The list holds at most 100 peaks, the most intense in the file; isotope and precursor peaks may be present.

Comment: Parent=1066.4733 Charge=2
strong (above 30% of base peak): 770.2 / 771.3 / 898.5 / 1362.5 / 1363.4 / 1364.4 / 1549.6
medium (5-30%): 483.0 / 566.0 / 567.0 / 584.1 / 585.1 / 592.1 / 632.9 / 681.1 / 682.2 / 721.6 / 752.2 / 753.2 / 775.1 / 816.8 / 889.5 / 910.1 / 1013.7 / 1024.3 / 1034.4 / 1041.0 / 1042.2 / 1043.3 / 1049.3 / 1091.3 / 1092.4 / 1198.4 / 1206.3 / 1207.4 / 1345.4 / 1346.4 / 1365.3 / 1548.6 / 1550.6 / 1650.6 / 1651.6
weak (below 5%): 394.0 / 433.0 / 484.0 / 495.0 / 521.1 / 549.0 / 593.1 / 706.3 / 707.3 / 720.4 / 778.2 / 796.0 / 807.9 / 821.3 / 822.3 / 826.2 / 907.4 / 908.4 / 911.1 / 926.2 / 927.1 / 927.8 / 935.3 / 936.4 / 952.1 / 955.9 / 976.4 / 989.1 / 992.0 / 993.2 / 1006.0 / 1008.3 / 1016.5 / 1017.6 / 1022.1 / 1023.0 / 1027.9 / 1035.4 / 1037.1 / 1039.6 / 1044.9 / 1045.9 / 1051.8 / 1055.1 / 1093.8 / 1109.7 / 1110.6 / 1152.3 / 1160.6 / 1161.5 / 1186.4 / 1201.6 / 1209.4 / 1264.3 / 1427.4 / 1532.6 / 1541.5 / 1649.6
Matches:
1. (+229.16)-QYANDNGVDGVWTYDDA - 0.99
PTMs: a TMT 6/10/11-plex tag on the N-terminus
Molecular formula: C90[13C]4H131N22[15N]O34
Precursor error: -0.6 ppm
Taxon: Streptococcus sp.
Order taken from the database: Q1-Y2, G7-V8, G10-V11, Y14-A17
Matched peaks:
483.0  y4
584.1  y5
770.2  y6
926.2  y8
521.1  b2
592.1  b3
706.3  b4
821.3  b5
935.3  b6
1091.3  b8
1362.5  b11
1548.6  b12
1649.6  b13
566.0  y5-H2O
752.2  y6-H2O
1345.4  b11-NH3
484.0  y4 isotope
585.1  y5 isotope
593.1  b3 isotope
1346.4  b11-NH3 isotope

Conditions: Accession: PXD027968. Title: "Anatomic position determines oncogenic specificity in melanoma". Organism of origin: Homo sapiens. Conditions of this sample: strain: WM3918; material: melanoma cells; genotype: CRKL overexpression; extract: anti-V5 immunoprecipitation; multiplexed groups: V5-tagged CRKL bait (6 replicates) and untagged CRKL control (5 replicates). Protein cleavage by trypsin. The fragmentation method was CID, and the measurements were made on Orbitrap Fusion Lumos. MS2 resolution: low (0.5 m/z tolerance).